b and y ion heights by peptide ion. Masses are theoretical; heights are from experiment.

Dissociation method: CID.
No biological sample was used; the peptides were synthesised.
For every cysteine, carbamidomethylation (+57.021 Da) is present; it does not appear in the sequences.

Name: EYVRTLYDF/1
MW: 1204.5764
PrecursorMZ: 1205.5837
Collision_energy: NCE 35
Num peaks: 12
392.1816 1 b3
444.1765 1 y3
548.2827 3 b4
557.2606 1 y4
649.3304 1 b5
658.3083 1 y5
762.4145 1 b6
814.4094 1 y6
913.4778 1 y7
925.4778 5 b7
1040.5048 100 b8
1076.5411 10 y8

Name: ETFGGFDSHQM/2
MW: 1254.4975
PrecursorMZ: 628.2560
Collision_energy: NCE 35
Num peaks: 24
231.0975 5 b2
278.1169 7 y2
309.1210 1 y5++
378.1660 6 b3
411.1660 3 y7++
415.1758 16 y3
435.1874 7 b4
439.6767 6 y8++
489.7012 11 b9++
492.2089 9 b5
502.2079 39 y4
513.2109 100 y9++
553.7305 23 b10++
617.2348 74 y5
639.2773 4 b6
754.3043 8 b7
764.3032 37 y6
821.3246 36 y7
841.3363 3 b8
878.3461 58 y8
978.3952 17 b9
1025.4146 22 y9
1106.4537 2 b10
1126.4623 2 y10

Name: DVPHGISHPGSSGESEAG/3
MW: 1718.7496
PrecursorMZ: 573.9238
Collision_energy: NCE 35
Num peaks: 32
215.1026 1 b2
225.1108 1 b4++
276.1190 1 y3
310.1635 1 b6++
312.1554 1 b3
353.6796 1 b7++
363.1510 1 y4
422.2090 1 b8++
449.2143 1 b4
470.7354 1 b9++
492.1936 1 y5
499.2462 1 b10++
506.2358 1 b5
507.7098 1 y11++
549.2151 100 y6
551.2258 1 y12++
586.2782 1 b12++
614.7889 1 b13++
619.3198 1 b6
636.2471 1 y7
636.2786 1 y14++
679.3102 5 b14++
706.3519 1 b7
722.8262 4 b15++
723.2792 4 y8
753.3344 4 y16++
780.3006 1 y9
787.3475 72 b16++
822.8661 3 b17++
843.4108 1 b8
877.3534 1 y10
940.4636 1 b9

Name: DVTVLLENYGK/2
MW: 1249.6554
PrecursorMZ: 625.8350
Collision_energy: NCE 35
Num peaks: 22
204.1343 6 y2
215.1026 14 b2
316.1503 3 b3
362.1872 1 y6++
367.1976 19 y3
415.2187 21 b4
418.7292 3 y7++
468.2635 4 y8++
481.2405 71 y4
518.7873 42 y9++
528.3028 43 b5
568.3215 18 y10++
610.2831 99 y5
641.3868 31 b6
723.3672 100 y6
770.4294 33 b7
836.4512 50 y7
884.4724 14 b8
935.5197 4 y8
1036.5674 35 y9
1047.5356 20 b9
1104.5571 12 b10